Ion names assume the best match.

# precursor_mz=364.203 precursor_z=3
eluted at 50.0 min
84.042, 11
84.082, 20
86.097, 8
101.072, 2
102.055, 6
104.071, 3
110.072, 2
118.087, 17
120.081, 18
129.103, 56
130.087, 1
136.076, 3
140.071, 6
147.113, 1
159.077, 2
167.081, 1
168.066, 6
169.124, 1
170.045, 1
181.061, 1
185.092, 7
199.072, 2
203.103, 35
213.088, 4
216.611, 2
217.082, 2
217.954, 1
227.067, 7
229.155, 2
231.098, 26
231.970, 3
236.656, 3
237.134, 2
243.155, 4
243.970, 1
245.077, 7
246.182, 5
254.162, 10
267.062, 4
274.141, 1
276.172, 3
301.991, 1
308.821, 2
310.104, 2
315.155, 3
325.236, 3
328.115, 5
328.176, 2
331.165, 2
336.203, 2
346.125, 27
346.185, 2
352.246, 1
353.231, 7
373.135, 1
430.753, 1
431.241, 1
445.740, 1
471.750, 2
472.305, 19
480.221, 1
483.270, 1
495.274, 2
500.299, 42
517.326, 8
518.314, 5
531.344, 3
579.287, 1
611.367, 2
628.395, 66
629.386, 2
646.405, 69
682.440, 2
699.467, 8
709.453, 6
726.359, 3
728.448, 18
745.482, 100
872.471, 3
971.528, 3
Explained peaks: y(1) +V at 118.087 | y(2) +K at 246.182 | y(6) at 745.482 | y(7)^2+ +D at 430.753 | y(8)^2+ +E at 495.274 | b(2) +TE at 231.098 | b(3) +D at 346.125 | y(2)-NH3 at 229.155 | y(6)-NH3 at 728.448 | y(8)-H2O at 971.528 | b(2)-H2O at 213.088 | b(3)-H2O at 328.115 | a(2) at 203.103 | internal PRV at 353.231 | internal PRVF at 500.299 | internal RVFK at 531.344 | internal PRVFK at 628.395 | K-NH3 immonium at 84.082 | E immonium at 102.055 | F immonium at 120.081
Top hit: TEDPRVFKV
Conf.: very high
Also possible: none
Formula: C49H79N13O15; Explained intensity: 56%; Bond coverage: 5 of 8; Source protein: Intermembrane lipid transfer protein VPS13A (VPS13A, Q96RL7); Protein positions: 2502-2510; Protein's organism: Homo sapiens; Measured neutral mass: 1089.587 Da; Stretches of unproven order: P4-F7

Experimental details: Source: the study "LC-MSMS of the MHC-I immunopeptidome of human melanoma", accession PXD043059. organism=Homo sapiens. Measurement was carried out with no protease digestion. Mass spectrometer used: orbitrap.